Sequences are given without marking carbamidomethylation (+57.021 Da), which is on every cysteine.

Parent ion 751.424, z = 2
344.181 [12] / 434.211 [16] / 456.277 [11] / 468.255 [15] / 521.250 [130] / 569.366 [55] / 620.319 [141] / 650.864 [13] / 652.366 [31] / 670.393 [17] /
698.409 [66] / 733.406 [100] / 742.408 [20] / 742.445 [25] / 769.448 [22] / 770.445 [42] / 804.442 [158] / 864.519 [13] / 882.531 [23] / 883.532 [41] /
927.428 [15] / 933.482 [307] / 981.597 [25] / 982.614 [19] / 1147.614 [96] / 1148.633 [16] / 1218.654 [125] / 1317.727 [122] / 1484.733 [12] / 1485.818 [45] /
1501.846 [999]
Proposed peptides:
1. ALVAK[hydroxyisobutyryl]EALVSQMR, 0.90
Mods: hydroxyisobutyrylation on K5; Formula: C65H116N18O20S; Backbone bonds with an ion: 8 of 12; Measured neutral mass: 1500.833 Da
Fragment matches: p 1501.85, y8 933.48, y7 804.44, y5 620.32, y4 521.25, y10 1218.65, y11 1317.73, y6 733.41, y9 1147.61, b6 698.41, b5 569.37, b9 981.60, b8 882.53, b7 769.45, b8-18 864.52, internal-K[hydroxyisobutyryl]E 344.18

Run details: Sample origin: Mus musculus. The sample: material: kidney. The enzyme used for digestion was trypsin. The instrument used was timsTOF Pro. Processing: isotope clusters collapsed and converted to charge 1; other peaks left as measured.